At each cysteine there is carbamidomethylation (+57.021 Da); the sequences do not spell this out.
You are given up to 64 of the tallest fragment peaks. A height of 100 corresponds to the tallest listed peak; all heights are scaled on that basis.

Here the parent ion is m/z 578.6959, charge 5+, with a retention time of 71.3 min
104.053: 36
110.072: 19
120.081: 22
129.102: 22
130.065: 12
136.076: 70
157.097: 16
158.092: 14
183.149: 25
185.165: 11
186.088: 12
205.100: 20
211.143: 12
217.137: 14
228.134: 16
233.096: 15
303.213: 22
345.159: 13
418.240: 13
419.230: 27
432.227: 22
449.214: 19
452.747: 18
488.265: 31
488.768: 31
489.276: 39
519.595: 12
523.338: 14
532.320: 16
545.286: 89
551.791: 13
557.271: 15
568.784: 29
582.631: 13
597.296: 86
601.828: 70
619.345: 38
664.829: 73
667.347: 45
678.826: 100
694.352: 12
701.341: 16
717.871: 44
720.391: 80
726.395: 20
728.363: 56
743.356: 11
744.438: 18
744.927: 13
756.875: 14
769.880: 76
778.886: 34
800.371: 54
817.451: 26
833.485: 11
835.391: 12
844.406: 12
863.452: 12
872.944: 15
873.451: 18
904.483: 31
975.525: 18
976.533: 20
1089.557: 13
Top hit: NRVDLQHLCGYVTMLNASSQLADRK
Match confidence: 0.99
Modifications: only the fixed ones
Chemical formula: C121H201N39O39S2
Theoretical neutral mass: 2888.4385 Da
Precursor error: +1.6 ppm
Explained intensity: 66%
Cleavages seen: 16 of 24
Source protein: Protein FAM91A1 (FAM91A1, Q658Y4)
Location: 645-669
Protein's organism: Homo sapiens
Order not shown by the fragments: N1-Q6, S19-L21, R24-K25
Matched peaks:
303.213,y(2)+ +RK
418.240,y(3)+ +D
489.276,y(4)+ +A
817.451,y(7)+ +SQL
904.483,y(8)+ +S
452.747,y(8)++
975.525,y(9)+ +A
488.265,y(9)++
1089.557,y(10)+ +N
545.286,y(10)++
601.828,y(11)++ +L
667.347,y(12)++ +M
717.871,y(13)++ +T
726.395,b(6)+
863.452,b(7)+ +H
432.227,b(7)++
976.533,b(8)+ +L
488.768,b(8)++
568.784,b(9)++ +C
597.296,b(10)++ +G
678.826,b(11)++ +Y
728.363,b(12)++ +V
778.886,b(13)++ +T
519.595,b(13)+++
844.406,b(14)++ +M
129.102,y(1)-H2O+
769.880,b(13)-H2O++
835.391,b(14)-H2O++
158.092,internal NA-CO
186.088,internal NA
205.100,internal TM-CO
228.134,internal LN
233.096,internal TM
104.053,M immonium
110.072,H immonium
136.076,Y immonium

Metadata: The biological material was derived from Homo sapiens. Conditions of this sample: extract: whole proteome; method: triplex SILAC (light/medium/heavy), basic reversed-phase fractionation, Q Exactive; silac mix: light DMSO, medium lenalidomide 1 uM, heavy lenalidomide 10 uM; fraction: 02. Proteolysis was carried out with trypsin. How were the ions fragmented? By HCD.